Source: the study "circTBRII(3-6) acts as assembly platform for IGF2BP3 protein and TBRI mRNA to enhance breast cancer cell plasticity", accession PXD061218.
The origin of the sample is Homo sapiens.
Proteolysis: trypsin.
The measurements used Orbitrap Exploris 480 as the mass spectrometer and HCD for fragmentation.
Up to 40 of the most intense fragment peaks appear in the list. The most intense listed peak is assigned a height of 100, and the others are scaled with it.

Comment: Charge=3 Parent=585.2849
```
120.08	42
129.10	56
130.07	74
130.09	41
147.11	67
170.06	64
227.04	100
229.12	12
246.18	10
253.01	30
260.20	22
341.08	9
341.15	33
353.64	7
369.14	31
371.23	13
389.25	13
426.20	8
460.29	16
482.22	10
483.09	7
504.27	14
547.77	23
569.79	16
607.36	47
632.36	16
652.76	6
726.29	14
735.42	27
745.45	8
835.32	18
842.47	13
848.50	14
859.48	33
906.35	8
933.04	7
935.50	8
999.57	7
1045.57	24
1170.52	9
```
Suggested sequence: LDDSQM[Oxidation]EALQFALTR
Est. probability: 0.99
Modified residues: oxidation on M6; Calculated monoisotopic mass: 1752.8353 Da; Precursor mass error: -1.4 ppm; Explained intensity: 20%; Residues whose order the peaks leave open: L1-D2, D3-E7, L13-R15
Peak identities: {"y3": 389.25, "y4": 460.29, "y5": 607.36, "y6": 735.42, "y7": 848.50, "b2": 229.12, "b7": 835.32, "b8": 906.35, "Imm-F": 120.08}